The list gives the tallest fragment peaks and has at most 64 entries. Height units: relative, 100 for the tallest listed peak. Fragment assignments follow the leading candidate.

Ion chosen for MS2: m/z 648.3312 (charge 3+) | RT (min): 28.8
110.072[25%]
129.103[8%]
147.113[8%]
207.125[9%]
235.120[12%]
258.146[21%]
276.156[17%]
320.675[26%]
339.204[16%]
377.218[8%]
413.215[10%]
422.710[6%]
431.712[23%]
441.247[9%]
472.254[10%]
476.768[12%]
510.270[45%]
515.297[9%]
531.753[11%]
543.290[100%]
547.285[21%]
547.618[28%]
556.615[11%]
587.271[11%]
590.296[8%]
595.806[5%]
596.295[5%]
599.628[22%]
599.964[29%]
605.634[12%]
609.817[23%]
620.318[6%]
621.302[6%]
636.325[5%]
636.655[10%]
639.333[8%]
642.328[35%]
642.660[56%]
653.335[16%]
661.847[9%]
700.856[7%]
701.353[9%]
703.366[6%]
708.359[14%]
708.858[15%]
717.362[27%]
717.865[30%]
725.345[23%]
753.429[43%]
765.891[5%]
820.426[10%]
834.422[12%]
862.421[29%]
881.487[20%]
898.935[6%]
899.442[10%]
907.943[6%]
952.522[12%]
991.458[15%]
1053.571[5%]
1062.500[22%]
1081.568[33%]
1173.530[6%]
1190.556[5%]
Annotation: imm(H) (110.072), y1-H2O (129.103), y1 (147.113), PH-CO internal (207.125), PH internal (235.120), y2-H2O (258.146), y2 (276.156), b6++ (320.675), PLQ internal (339.204), b7++ (377.218), y3 (413.215), y7-H2O++ (422.710), y7++ (431.712), b8++ (441.247), b4 (472.254), b9++ (476.768), y4 (510.270), a5 (515.297), y9++ (531.753), b5 (543.290), y10-NH3++ (587.271), y16+++ (596.295), b11++ (609.817), y5-H2O (620.318), y5-NH3 (621.302), p-H2O+++ (642.328), p-NH3+++ (642.660), b12++ (653.335), y12++ (700.856), y12++ isotope (701.353), b13-H2O++ (708.359), b13-H2O++ isotope (708.858), b13++ (717.362), b13++ isotope (717.865), b7 (753.429), b14++ (765.891), b15++ (834.422), y7 (862.421), b8 (881.487), b16++ (898.935), b16++ isotope (899.442), b9 (952.522), y8 (991.458), a10 (1053.571), y9 (1062.500), b10 (1081.568), y10-NH3 (1173.530), y10 (1190.556)
Possible identities:
1) RDSLAPLQAEHSQPHEK - secure, 99%
Elemental formula: C82H131N27O28
Precursor mass error: +3.1 ppm
Share of listed intensity explained: 80%
Cleavages seen: 14 of 16
Protein match: Protein cordon-bleu (COBL, O75128)
Residues: 576-592
Observed mass: 1941.972 Da

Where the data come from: Sample organism: Homo sapiens. Proteins were digested with trypsin. Fragmentation technique: HCD.